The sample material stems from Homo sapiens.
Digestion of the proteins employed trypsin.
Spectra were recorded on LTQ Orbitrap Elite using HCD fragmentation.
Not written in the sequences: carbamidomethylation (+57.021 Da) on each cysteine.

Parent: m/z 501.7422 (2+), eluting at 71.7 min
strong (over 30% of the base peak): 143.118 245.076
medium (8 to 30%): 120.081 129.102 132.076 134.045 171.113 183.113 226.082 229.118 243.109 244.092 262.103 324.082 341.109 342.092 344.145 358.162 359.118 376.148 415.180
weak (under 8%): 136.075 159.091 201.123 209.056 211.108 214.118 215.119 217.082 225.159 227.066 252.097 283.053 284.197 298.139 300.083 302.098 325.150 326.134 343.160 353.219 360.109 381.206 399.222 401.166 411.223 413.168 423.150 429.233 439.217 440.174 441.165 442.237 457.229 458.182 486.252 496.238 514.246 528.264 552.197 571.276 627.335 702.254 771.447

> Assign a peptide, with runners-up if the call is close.
GLIDEVNQD - 99%

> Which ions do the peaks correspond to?
134.045 [y1], 143.118 [a2], 171.113 [b2], 201.123 [int(ID-CO)], 214.118 [int(VN)], 229.118 [int(ID)], 243.109 [int(NQ)], 244.092 [y2-H2O], 245.076 [y2-NH3], 262.103 [y2], 284.197 [b3], 325.150 [int(EVN-H2O)], 326.134 [int(DEV-H2O)], 343.160 [int(EVN)], 344.145 [int(DEV)], 358.162 [int(IDE)], 359.118 [y3-NH3], 376.148 [y3], 399.222 [b4], 457.229 [int(IDEV)], 528.264 [b5], 627.335 [b6], 702.254 [y6-NH3]

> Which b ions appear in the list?
b2, b3, b4, b5 and b6.

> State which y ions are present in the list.
y1, y2 and y3.

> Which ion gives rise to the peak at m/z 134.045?
m/z 134.045 is y1: the last residue (D), charge 1+.